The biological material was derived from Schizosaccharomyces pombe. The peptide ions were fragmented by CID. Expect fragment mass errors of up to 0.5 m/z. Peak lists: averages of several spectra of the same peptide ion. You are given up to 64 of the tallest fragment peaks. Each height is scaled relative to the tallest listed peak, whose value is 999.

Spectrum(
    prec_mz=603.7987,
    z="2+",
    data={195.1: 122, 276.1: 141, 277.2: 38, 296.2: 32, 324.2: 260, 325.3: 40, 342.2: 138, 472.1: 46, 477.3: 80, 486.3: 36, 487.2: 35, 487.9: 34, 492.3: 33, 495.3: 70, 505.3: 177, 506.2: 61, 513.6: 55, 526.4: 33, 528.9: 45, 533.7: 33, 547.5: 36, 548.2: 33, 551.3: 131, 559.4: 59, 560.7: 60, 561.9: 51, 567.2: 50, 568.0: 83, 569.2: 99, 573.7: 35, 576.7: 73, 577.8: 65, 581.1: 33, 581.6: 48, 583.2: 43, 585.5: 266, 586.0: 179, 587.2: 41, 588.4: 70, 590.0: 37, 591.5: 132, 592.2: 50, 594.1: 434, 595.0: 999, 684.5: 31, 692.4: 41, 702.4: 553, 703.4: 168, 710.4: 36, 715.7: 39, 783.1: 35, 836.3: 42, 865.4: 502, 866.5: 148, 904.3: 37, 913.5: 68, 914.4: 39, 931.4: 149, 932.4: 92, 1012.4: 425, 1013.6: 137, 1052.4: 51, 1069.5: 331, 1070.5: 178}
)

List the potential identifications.
HGFYPLSETR
Estimated probability: 0.99

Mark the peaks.
b2 195.1
y2 276.1
b3-H2O 324.2
b3 342.2
a4 477.3
y4 492.3
b4 505.3
b4 M+1 506.2
parent-H2O(2+) 595.0
y6 702.4
y6 M+1 703.4
y7 865.4
y7 M+1 866.5
b8-H2O 913.5
b8-H2O M+1 914.4
b8 931.4
b8 M+1 932.4
y8 1012.4
y8 M+1 1013.6
y9-NH3 1052.4
y9 1069.5
y9 M+1 1070.5